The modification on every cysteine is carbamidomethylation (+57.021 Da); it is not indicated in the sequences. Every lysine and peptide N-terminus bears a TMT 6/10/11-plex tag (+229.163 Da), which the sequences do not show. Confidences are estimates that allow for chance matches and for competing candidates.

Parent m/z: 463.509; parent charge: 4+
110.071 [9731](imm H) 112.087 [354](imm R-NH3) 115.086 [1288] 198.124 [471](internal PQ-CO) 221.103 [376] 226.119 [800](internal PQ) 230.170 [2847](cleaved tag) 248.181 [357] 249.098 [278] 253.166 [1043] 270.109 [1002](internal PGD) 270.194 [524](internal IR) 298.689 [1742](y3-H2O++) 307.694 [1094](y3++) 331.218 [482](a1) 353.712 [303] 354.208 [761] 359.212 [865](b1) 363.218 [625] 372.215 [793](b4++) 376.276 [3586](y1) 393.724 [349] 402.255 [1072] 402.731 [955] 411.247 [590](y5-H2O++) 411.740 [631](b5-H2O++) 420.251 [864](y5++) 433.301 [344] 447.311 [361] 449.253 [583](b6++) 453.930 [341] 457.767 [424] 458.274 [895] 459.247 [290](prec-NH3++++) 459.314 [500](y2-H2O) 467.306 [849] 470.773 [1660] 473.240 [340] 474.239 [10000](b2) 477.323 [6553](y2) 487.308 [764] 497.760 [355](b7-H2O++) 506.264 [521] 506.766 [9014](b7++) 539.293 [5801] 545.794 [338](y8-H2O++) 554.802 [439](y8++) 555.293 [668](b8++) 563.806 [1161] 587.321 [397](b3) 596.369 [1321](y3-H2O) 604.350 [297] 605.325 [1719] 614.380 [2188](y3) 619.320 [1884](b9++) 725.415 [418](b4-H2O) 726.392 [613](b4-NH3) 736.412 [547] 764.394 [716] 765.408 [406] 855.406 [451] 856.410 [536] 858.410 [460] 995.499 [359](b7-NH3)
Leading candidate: EDIRPGDPQHTK
Assignment confidence: 99%
Alternative assignments: none found
Mods: only the fixed ones; Molecular formula: C74[13C]8H133N21[15N]2O25; Monoisotopic mass: 1850.0052 Da; Matched intensity: 71%; Precursor neutral mass: 1850.007 Da; Order not fixed by the main ion series: P5-G6

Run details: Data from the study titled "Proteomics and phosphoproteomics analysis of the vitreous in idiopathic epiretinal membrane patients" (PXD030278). The origin of the sample is Homo sapiens. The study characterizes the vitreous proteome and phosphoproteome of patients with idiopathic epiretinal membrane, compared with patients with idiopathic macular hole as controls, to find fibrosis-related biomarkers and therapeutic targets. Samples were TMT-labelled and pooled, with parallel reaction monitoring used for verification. The sample: material: vitreous humor. The proteins had been digested by trypsin. Fragmentation: HCD; instrument: Orbitrap Exploris 480.